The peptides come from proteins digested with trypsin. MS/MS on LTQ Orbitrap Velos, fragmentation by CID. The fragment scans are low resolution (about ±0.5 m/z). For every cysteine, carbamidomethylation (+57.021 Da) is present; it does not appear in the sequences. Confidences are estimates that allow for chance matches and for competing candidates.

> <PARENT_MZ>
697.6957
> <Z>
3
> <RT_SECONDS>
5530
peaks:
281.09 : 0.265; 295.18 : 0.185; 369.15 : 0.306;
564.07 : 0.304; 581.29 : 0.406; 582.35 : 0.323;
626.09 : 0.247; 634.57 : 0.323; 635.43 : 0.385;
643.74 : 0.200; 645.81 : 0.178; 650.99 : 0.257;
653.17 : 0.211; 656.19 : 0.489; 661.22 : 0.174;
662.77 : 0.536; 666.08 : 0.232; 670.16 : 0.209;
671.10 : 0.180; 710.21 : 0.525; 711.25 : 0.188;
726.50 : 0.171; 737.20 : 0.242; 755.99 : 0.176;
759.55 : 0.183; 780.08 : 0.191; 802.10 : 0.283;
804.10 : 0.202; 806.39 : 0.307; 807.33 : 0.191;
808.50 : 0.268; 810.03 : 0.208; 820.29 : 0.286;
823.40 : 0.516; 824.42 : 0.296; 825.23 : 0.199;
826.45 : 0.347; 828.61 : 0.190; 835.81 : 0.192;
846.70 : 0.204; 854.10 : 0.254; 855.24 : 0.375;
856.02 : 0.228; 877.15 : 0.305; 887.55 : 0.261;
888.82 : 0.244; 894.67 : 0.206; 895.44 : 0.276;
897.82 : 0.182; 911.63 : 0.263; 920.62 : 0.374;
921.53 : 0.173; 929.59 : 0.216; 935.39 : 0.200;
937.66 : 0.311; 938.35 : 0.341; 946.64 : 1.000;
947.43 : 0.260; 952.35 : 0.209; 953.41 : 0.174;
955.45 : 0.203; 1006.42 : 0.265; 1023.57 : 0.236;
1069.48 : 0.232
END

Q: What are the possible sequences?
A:
1. AQAESNK[Label:13C(6)15N(2)]AFLAELEQNSPK[Label:13C(6)15N(2)] - 99%

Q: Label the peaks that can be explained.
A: y(5) 581.29, y(6) 710.21, y(7) 823.40, y(8) 952.35, y(9) 1023.57, y(15)^2 846.70, y(17)^2 946.64, b(7)^2 369.15, b(8) 808.50, b(9) 955.45, b(12)^2 634.57, b(14)^2 755.99, b(16)^2 877.15, b(17)^2 920.62, y(8)-NH3 935.39, y(6)+i 711.25, y(7)+i 824.42